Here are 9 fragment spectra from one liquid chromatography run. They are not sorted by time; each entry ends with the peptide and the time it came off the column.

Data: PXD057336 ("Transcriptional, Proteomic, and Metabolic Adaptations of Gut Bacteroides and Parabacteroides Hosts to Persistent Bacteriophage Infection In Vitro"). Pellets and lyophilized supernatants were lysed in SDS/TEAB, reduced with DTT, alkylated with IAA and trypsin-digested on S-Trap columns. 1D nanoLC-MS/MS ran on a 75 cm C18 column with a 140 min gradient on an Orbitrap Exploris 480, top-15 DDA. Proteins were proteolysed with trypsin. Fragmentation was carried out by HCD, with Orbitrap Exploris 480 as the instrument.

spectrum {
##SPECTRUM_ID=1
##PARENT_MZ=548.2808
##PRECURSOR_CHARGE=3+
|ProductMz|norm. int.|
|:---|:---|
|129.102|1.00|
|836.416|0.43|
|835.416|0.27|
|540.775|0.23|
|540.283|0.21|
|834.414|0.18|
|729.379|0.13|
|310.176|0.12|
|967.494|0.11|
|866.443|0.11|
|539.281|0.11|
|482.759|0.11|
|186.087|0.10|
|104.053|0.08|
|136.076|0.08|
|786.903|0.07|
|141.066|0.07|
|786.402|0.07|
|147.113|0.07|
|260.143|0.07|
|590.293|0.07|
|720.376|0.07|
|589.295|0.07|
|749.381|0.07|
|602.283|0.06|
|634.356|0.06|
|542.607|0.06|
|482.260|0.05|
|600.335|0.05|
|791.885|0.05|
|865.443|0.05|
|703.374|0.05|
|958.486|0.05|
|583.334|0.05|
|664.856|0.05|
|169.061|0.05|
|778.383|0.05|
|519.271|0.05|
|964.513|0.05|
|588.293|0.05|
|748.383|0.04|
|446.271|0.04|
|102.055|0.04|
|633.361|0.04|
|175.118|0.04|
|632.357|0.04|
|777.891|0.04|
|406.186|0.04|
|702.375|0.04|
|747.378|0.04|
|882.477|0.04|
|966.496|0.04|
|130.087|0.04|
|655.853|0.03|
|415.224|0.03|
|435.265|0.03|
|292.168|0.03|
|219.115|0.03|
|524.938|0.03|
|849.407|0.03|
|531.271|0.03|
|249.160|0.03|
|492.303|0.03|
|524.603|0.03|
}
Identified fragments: y1-H2O at 129.10, y11²⁺ at 729.38, y2 at 310.18, b2 at 186.09, immonium Y at 136.08, y12²⁺ iso1 at 786.90, y12²⁺ at 786.40, y1 at 147.11, y11-H2O²⁺ at 720.38, y4 at 602.28, precursor-NH3³⁺ at 542.61, y9²⁺ at 600.34, y7 at 958.49, y10²⁺ at 664.86, b2-NH3 at 169.06, immonium E at 102.06, y12-NH3²⁺ at 777.89, y1-NH3 at 130.09, y10-H2O²⁺ at 655.85, y6²⁺ at 415.22, y2-H2O at 292.17, y12³⁺ iso1 at 524.94, y12³⁺ at 524.60
Possible peptides: {"ANEELKEVKYEYK": "99%"}
Probably co-isolated: MKSDLLAC[Carbamidomethyl]R (2+, m/z 547.27): y1 at 175.12, b2 at 260.14, y3 at 406.19, y4 at 519.27, y5 at 632.36, y6 at 747.38, y7 at 834.41
Elution time: 42.3 minutes

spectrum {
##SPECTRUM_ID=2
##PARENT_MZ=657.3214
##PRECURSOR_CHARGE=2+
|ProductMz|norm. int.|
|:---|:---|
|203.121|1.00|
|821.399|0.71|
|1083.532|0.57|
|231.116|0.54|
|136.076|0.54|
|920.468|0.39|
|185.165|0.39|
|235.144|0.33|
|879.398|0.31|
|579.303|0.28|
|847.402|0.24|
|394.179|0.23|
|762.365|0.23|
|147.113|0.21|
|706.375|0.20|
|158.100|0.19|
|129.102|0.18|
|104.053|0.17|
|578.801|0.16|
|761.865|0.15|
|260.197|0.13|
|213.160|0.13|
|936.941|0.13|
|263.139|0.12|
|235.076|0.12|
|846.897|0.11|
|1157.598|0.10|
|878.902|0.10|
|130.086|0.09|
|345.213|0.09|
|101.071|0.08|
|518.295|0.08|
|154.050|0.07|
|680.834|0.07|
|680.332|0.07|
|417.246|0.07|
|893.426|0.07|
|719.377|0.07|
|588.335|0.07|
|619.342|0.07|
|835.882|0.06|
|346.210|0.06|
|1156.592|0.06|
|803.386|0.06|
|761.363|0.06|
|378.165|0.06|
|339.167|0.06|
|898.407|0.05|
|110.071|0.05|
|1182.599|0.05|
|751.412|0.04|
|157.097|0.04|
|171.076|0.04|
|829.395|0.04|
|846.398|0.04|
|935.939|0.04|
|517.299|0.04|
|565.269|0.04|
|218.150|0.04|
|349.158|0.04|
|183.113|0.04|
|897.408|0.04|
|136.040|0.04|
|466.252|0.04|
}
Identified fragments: a2 at 203.12, y8 at 821.40, y10 at 1083.53, b2 at 231.12, immonium Y at 136.08, y9 at 920.47, internal-VY-CO at 235.14, b8-H2O at 879.40, b3 at 394.18, y1 at 147.11, y7 at 706.38, y1-H2O at 129.10, immonium M at 104.05, internal-VY at 263.14, y1-NH3 at 130.09, immonium Q at 101.07, y5 at 518.30, y4 at 417.25, y6 at 619.34, y3 at 346.21, y8-H2O at 803.39, internal-YVD at 378.17, y11 at 1182.60, y2 at 218.15, b8 at 897.41
Possible peptides: {"MVYVDSTTAQAK": "99%"}
Elution time: 46.5 minutes

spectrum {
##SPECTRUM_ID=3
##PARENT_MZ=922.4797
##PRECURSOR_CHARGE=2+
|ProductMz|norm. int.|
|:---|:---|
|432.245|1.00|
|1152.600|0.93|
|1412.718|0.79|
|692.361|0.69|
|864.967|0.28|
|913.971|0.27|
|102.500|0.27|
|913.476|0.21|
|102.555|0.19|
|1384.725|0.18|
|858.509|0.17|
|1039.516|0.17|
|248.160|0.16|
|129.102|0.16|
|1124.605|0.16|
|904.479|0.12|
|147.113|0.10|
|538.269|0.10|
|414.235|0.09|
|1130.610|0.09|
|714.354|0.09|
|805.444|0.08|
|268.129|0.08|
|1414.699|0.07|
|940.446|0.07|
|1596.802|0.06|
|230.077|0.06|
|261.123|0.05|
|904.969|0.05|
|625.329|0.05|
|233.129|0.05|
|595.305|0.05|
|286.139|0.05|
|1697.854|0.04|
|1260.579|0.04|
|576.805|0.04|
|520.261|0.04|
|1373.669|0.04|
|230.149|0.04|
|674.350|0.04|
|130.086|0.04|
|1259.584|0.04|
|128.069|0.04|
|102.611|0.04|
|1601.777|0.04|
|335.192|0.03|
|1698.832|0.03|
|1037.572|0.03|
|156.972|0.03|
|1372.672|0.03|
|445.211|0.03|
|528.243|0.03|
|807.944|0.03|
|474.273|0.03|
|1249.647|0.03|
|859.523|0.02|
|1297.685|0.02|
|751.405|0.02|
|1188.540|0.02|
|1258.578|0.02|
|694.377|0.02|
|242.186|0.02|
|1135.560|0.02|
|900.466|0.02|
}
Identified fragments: y4 at 432.25, b10 at 1152.60, b12 at 1412.72, y6 at 692.36, y15²⁺ at 864.97, precursor-NH3²⁺ at 913.97, precursor-H2O²⁺ at 913.48, a12 at 1384.73, b9 at 1039.52, y2 at 248.16, y1-H2O at 129.10, a10 at 1124.61, y1 at 147.11, y4-H2O at 414.24, y10 at 1130.61, b6 at 714.35, y7 at 805.44, internal-PST-H2O at 268.13, b8 at 940.45, b14 at 1596.80, b2 at 230.08, internal-PY at 261.12, b11²⁺ at 625.33, internal-PY-CO at 233.13, y5 at 595.31, internal-PST at 286.14, b15 at 1697.85, b10²⁺ at 576.81, b9²⁺ at 520.26, y2-H2O at 230.15, y6-H2O at 674.35, y1-NH3 at 130.09, y3 at 335.19, internal-PYPS at 445.21, y14²⁺ at 807.94, b11 at 1249.65, y13²⁺ at 751.41, y12²⁺ at 694.38
Possible peptides: {"DNLNTRPEVIPYPSTK": "99%"}
Elution time: 61.5 minutes

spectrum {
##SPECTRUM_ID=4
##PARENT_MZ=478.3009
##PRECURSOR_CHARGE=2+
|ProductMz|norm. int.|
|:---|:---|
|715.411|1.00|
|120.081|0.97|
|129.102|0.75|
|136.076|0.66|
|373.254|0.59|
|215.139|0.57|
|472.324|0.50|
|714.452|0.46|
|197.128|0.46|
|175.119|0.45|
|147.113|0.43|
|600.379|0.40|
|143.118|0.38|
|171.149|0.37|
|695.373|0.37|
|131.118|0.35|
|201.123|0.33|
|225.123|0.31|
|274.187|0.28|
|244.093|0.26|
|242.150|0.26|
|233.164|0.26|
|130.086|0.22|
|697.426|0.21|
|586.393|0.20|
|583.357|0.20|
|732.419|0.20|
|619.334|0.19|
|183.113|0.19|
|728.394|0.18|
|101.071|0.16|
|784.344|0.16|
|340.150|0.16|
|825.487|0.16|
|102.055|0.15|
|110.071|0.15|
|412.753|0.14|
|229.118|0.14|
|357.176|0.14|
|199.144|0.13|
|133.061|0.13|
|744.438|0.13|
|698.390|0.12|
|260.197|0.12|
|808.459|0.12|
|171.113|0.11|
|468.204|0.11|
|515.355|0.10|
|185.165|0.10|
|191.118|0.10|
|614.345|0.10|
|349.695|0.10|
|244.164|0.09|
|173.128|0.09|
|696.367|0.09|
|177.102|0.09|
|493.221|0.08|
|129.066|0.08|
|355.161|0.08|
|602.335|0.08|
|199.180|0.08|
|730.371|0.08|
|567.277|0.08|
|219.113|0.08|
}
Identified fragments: y1-H2O at 129.10, y7 at 714.45, y1 at 147.11, b2-NH3 at 225.12, b2 at 242.15, y1-NH3 at 130.09, y7-NH3 at 697.43, y6 at 586.39, immonium Q at 101.07, y8-NH3 at 825.49, y2 at 260.20, y5 at 515.36
Possible peptides: {"LQQAAALLK": "99%"}
Probably co-isolated: ELDQVVVR (2+, m/z 479.27): y1 at 175.12, y2 at 274.19, y3 at 373.25, y4 at 472.32, y5 at 600.38, y6 at 715.41
Elution time: 51.6 minutes

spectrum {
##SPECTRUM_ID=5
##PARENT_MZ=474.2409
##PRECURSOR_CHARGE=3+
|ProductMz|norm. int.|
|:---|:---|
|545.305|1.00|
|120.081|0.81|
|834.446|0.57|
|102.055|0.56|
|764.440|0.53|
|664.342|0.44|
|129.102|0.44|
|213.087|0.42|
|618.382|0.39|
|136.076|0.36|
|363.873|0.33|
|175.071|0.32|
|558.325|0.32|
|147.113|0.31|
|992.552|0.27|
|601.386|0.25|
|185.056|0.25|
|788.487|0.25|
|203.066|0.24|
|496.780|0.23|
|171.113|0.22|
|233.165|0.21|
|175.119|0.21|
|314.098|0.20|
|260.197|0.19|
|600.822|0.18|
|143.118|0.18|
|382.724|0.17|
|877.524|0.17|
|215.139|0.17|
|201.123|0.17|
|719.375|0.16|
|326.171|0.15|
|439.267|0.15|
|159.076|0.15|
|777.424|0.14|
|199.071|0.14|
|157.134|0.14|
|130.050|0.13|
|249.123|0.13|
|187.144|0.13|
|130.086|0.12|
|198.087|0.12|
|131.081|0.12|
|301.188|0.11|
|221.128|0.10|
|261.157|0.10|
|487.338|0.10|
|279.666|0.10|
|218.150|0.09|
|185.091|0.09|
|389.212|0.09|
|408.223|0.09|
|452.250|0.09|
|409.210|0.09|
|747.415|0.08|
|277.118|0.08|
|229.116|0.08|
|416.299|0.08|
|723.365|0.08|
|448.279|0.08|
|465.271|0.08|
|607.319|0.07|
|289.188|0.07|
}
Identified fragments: y9²⁺ at 545.31, immonium E at 102.06, y6 at 764.44, immonium Y at 136.08, y9³⁺ at 363.87, a2 at 175.07, y8 at 992.55, b2-H2O at 185.06, b2 at 203.07, y8²⁺ at 496.78, y1 at 175.12, b3-H2O at 314.10, y10-H2O²⁺ at 600.82, y6²⁺ at 382.72, y7 at 877.52, internal-PDI at 326.17, y7²⁺ at 439.27, y4 at 487.34, y6-NH3 at 747.42, y3 at 416.30
Possible peptides: {"DSEPDIYNAIKR": "99%"}
Probably co-isolated: IGLGAQFGGK (2+, m/z 474.27): y1 at 147.11, b2 at 171.11, y3 at 261.16, y4 at 408.22, y6 at 607.32, y7 at 664.34, y8 at 777.42, y9 at 834.45
Elution time: 57.3 minutes

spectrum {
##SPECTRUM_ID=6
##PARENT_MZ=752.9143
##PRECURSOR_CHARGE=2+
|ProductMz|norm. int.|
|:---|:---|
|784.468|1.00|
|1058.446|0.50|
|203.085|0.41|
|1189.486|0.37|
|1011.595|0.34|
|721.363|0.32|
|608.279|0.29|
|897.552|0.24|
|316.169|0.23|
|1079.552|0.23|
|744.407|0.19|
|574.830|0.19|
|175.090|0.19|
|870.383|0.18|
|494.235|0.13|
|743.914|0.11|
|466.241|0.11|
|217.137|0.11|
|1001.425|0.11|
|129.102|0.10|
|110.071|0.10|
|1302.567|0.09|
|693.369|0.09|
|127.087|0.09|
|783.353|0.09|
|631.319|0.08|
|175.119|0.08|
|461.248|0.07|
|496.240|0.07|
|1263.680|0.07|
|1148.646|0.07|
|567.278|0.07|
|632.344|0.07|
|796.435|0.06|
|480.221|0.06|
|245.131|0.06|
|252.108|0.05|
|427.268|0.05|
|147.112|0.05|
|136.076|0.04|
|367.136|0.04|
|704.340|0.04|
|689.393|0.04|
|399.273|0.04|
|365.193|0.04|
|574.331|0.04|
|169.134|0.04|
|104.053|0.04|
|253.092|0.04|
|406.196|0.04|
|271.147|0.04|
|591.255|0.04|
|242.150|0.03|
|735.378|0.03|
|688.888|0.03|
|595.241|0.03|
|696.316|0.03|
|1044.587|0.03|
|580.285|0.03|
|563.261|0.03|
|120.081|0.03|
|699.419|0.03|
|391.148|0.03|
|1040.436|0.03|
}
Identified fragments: y7 at 784.47, y9 at 1011.60, b7 at 721.36, b6 at 608.28, y8 at 897.55, precursor-NH3²⁺ at 744.41, y10²⁺ at 574.83, b5 at 494.24, precursor-H2O²⁺ at 743.91, a5 at 466.24, immonium H at 110.07, a7 at 693.37, y1 at 175.12, y4 at 461.25, y11 at 1263.68, y10 at 1148.65, y11²⁺ at 632.34, internal-IDHN at 480.22, internal-HN at 252.11, internal-DHN at 367.14, b7-NH3 at 704.34, y12²⁺ iso1 at 689.39, internal-HNI at 365.19, y5 at 574.33, internal-DH at 253.09, b6-NH3 at 591.26, b3 at 242.15, y12²⁺ at 688.89, b10 at 1044.59, a6 at 580.29
Possible peptides: {"GAIDHNIPLITNAR": "99%"}
Probably co-isolated: AMIMGMSSEAGYEK (2+, m/z 752.83): y1 at 147.11, b2 at 203.09, b3 at 316.17, y4 at 496.24, y5 at 567.28, y6 at 696.32, y7 at 783.35, y8 at 870.38, y9 at 1001.43, y10 at 1058.45, y11 at 1189.49, y12 at 1302.57
Elution time: 61.9 minutes

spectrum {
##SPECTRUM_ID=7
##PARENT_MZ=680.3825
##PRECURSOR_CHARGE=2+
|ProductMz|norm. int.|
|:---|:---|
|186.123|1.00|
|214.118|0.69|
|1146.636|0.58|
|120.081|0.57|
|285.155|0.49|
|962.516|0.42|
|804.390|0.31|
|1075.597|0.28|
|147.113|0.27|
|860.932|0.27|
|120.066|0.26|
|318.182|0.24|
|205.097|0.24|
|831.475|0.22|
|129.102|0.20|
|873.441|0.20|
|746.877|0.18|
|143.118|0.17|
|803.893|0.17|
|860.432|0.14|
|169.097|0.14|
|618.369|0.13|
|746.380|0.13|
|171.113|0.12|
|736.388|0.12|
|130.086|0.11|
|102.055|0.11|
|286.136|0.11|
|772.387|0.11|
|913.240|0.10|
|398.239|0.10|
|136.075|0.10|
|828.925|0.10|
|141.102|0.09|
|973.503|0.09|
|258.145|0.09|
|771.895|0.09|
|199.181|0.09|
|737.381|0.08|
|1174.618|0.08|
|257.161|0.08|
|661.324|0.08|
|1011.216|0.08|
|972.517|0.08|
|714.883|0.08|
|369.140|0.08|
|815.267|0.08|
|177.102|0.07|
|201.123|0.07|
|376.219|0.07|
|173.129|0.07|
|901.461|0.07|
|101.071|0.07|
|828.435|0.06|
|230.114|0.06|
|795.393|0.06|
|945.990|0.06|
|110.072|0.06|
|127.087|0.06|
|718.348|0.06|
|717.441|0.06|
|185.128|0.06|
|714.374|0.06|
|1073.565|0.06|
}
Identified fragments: a2 at 186.12, b2 at 214.12, y10 at 1146.64, b3 at 285.16, y8 at 962.52, y9 at 1075.60, y1 at 147.11, y7 at 831.48, y1-H2O at 129.10, internal-VA-CO at 143.12, y5 at 618.37, internal-VA at 171.11, y1-NH3 at 130.09, b4 at 398.24, a3 at 257.16, immonium Q at 101.07, internal-AL at 185.13
Possible peptides: {"NVALMNVMQLVK": "90%"}
Probably co-isolated: FGILDGLM[Oxidation]TTVHSTTATQK (3+, m/z 679.68): b2 at 205.10, b3 at 318.18, y3 at 376.22, y7 at 736.39, y8 at 873.44, y9 at 972.52, y10 at 1073.57
Elution time: 99.3 minutes

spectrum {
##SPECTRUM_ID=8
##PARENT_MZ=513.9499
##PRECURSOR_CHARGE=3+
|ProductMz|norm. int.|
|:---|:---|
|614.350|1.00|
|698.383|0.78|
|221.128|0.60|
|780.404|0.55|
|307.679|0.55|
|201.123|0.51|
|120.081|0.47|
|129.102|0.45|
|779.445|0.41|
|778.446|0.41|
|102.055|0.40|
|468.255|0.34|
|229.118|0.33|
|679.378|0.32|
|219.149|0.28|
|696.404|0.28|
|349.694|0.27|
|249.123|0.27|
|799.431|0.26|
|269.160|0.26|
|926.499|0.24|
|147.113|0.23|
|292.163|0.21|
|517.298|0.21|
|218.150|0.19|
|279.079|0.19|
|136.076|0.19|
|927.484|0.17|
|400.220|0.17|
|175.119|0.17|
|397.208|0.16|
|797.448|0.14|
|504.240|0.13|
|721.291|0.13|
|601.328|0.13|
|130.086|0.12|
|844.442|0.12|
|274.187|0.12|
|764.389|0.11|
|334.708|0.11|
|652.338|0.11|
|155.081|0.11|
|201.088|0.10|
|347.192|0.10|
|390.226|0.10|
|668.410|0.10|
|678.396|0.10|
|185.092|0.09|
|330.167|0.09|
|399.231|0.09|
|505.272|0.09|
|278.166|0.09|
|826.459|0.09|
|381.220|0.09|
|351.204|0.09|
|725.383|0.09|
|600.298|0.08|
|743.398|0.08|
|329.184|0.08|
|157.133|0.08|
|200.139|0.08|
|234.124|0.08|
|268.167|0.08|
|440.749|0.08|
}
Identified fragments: y6 at 614.35, y6²⁺ at 307.68, y2-NH3 at 201.12, y1-H2O at 129.10, b7-H2O at 779.45, a1 at 102.06, b4-H2O at 468.26, b6-NH3 at 679.38, b6 at 696.40, b8 at 926.50, y1 at 147.11, b5²⁺ at 292.16, y5 at 517.30, y2 at 218.15, internal-EPGI at 397.21, b7 at 797.45, y1-NH3 at 130.09, y8 at 844.44, internal-PG at 155.08, internal-EA at 201.09, y3 at 347.19, b7-H2O²⁺ at 390.23, a6 at 668.41, b6-H2O at 678.40, internal-SP at 185.09, y3-NH3 at 330.17, b3 at 399.23, b3-H2O at 381.22, y7-H2O at 725.38, y7 at 743.40, y3-H2O at 329.18, y2-H2O at 200.14, internal-PGI at 268.17
Possible peptides: {"ELRSPLTEPGIEAK": "99%"}
Elution time: 56.1 minutes

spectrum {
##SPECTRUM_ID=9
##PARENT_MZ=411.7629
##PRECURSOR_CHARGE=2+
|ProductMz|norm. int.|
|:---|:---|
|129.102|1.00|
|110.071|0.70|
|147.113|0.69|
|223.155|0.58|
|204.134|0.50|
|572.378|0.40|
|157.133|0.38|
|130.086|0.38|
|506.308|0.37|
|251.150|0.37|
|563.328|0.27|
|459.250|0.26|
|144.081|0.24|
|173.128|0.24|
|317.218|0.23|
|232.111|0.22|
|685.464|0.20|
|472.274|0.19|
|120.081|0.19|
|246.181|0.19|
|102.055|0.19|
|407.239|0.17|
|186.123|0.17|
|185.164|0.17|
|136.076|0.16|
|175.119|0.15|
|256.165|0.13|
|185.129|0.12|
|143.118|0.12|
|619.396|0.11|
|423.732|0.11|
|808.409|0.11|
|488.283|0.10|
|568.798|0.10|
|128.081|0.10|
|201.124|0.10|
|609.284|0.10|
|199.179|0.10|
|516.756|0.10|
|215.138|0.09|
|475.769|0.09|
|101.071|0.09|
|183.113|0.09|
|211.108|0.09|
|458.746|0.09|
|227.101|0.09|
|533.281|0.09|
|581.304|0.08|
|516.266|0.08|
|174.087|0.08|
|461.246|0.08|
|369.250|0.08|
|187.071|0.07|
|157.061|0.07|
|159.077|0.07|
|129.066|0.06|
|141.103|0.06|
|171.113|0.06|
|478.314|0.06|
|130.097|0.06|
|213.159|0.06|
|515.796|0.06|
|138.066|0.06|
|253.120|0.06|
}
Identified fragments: y1-H2O at 129.10, immonium H at 110.07, y1 at 147.11, a2 at 223.16, y2 at 204.13, y6 at 572.38, y1-NH3 at 130.09, b5 at 506.31, b2 at 251.15, y3 at 317.22, y7 at 685.46, b4 at 407.24, y2-H2O at 186.12, internal-GVV at 256.17, b6 at 619.40, internal-IGVV at 369.25, a5 at 478.31
Possible peptides: {"HIGVVIGK": "99%"}
Elution time: 43.1 minutes